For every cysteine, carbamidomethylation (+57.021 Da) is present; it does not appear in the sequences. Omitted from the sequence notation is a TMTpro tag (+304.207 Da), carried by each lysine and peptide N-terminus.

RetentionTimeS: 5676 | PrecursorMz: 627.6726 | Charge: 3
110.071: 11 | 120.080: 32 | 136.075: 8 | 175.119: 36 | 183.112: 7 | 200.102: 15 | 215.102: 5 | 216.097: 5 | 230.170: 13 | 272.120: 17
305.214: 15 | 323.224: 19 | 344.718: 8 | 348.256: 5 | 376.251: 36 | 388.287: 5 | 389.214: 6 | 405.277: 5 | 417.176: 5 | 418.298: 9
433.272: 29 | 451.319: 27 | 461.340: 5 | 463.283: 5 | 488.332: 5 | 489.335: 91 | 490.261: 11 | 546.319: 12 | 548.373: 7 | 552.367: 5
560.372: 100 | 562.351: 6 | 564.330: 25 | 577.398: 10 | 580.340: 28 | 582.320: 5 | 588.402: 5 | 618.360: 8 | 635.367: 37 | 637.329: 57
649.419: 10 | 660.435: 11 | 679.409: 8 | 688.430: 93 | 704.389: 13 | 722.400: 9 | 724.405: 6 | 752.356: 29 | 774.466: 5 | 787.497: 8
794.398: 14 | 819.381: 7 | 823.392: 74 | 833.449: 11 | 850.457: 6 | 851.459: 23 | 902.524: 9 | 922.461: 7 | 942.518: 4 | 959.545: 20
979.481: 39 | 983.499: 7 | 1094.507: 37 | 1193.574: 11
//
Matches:
  ALAQVDGVADFTVDR | 99%
Mods: only the fixed ones | Chemical formula: C76[13C]7H134N20[15N]2O27 | Precursor error: -0.2 ppm | Intensity explained: 63% | Backbone bonds with an ion: 13 of 14 | Protein match: Oxygen-dependent coproporphyrinogen-III oxidase, mitochondrial (Cpox, P36552) | Taxon: Mus musculus | Observed mass: 1879.996 Da | Order not fixed by the main ion series: V13-D14
Annotated peaks: y1 175.119; y3 389.214; y4 490.261; y5 637.329; y6 752.356; y7 823.392; y8 922.461; y9 979.481; y10 1094.507; y11 1193.574; b1 376.251; b2 489.335; b3 560.372; b4 688.430; b5 787.497; b6 902.524; b7 959.545; b7-NH3 942.518; a1 348.256; a2 461.340; a4 660.435; internal-AQ 200.102; internal-VD 215.102; immonium F 120.080; cleaved tag 305.214

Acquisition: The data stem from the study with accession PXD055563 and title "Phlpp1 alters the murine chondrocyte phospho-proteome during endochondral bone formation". The sample was sourced from Mus musculus. The sample: material: chondrocytes; extract: total protein (unenriched); fraction: 10. Digested with trypsin. MS/MS acquired on Orbitrap Fusion Lumos.